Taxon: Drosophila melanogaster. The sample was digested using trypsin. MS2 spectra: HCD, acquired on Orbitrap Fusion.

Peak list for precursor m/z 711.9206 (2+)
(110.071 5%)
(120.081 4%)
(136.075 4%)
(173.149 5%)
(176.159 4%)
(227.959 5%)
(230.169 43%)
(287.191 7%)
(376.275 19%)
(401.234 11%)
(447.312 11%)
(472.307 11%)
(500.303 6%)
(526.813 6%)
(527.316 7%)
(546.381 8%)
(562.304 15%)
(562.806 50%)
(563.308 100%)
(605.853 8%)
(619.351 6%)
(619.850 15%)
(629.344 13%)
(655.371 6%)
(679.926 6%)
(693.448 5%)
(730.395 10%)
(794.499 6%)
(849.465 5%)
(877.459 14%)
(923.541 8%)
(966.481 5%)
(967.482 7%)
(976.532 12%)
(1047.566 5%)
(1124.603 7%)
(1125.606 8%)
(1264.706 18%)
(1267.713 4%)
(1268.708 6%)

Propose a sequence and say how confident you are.
[TMT6plex]-GNVETFVAK[TMT6plex] [0.99]

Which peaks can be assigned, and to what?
{"y1": 376.275, "y2": 447.312, "y3": 546.381, "y4": 693.448, "y5": 794.499, "y6": 923.541, "b1": 287.191, "b2": 401.234, "b3": 500.303, "b4": 629.344, "b5": 730.395, "b6": 877.459, "b7": 976.532, "b8": 1047.566, "a3": 472.307, "a6": 849.465, "imm(F)": 120.081, "tag ion": 230.169}